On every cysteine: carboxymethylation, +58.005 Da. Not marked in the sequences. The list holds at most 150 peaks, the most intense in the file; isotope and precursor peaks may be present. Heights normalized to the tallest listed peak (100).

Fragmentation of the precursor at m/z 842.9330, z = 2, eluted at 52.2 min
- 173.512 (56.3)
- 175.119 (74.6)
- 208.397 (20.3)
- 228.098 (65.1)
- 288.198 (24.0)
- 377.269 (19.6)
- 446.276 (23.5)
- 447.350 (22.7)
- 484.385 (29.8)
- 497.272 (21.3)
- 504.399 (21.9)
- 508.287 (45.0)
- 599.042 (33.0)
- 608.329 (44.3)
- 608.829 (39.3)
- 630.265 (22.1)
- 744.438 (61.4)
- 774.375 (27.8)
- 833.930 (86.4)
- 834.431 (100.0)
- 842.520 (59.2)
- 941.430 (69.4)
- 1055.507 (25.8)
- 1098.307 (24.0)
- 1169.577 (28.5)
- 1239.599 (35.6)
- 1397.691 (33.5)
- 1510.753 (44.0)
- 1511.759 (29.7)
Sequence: (fo)-AQLEAERDNLASALR [tentative, 60%]
Neutral mass: 1683.851 Da
Peaks accounted for: 834.431: precursor-H2O²⁺ iso1, 833.930: precursor-H2O²⁺, 175.119: y1, 941.430: b8, 228.098: b2, 744.438: y7, 508.287: y9²⁺, 608.329: y11²⁺, 1510.753: b14, 608.829: y11²⁺ iso1, 1239.599: b11, 1511.759: b14 iso1, 446.276: y4

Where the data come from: Species sampled: Mytilus edulis. The sample was digested using trypsin. Instrument | Orbitrap Fusion.